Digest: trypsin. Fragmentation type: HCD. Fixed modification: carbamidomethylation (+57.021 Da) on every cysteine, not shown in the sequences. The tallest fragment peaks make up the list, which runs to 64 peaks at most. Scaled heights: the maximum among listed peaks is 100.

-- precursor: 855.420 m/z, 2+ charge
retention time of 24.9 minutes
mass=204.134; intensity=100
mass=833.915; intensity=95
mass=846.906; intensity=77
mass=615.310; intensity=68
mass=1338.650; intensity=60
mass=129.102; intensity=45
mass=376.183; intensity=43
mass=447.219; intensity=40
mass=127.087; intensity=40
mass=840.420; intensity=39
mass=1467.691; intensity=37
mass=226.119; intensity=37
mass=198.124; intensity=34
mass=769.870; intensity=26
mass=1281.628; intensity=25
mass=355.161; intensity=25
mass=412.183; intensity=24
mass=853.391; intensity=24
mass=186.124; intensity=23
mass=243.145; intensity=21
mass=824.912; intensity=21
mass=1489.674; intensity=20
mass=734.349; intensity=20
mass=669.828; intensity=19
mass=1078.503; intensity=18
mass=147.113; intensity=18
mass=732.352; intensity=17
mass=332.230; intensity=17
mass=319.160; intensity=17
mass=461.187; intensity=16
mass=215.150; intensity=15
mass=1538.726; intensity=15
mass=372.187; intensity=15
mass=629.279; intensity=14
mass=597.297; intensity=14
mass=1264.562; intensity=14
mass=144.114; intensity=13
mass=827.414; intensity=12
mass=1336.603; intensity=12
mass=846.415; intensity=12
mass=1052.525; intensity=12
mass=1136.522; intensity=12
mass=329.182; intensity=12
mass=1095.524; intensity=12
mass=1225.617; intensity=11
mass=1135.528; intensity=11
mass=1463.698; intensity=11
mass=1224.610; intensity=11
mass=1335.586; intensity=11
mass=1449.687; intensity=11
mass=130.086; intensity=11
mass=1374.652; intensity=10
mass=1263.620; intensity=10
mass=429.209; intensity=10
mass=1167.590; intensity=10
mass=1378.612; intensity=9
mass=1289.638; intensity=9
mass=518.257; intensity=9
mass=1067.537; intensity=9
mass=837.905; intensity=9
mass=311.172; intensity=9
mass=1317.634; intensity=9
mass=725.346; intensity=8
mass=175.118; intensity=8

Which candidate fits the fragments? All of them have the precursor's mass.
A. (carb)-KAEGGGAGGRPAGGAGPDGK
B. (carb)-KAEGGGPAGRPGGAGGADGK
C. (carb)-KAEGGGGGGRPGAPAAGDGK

C, which is (carb)-KAEGGGGGGRPGAPAAGDGK. The counts of b and y ions that match are 16 for A, 17 for B and 22 for C.

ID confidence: 99%
Marked peaks: [(147.113, "y1"), (204.134, "y2"), (319.160, "y3"), (376.183, "y4"), (447.219, "y5"), (518.257, "y6"), (615.310, "y7"), (840.420, "y10"), (1167.590, "y14"), (1224.610, "y15"), (1281.628, "y16"), (1338.650, "y17"), (669.828, "y17++"), (1467.691, "y18"), (734.349, "y18++"), (1538.726, "y19"), (769.870, "y19++"), (243.145, "b2"), (372.187, "b3"), (429.209, "b4"), (1095.524, "b13"), (1263.620, "b15"), (129.102, "y1-H2O"), (130.086, "y1-NH3"), (186.124, "y2-H2O"), (597.297, "y7-H2O"), (1449.687, "y18-H2O"), (226.119, "b2-NH3"), (355.161, "b3-NH3"), (412.183, "b4-NH3"), (853.391, "b10-NH3"), (1078.503, "b13-NH3"), (1317.634, "b16-NH3"), (1374.652, "b17-NH3"), (1489.674, "b18-NH3"), (144.114, "a1"), (215.150, "a2"), (1067.537, "a13"), (846.415, "p-H2O++"), (846.906, "p-NH3++"), (311.172, "int APAA"), (1225.617, "y15 iso1")]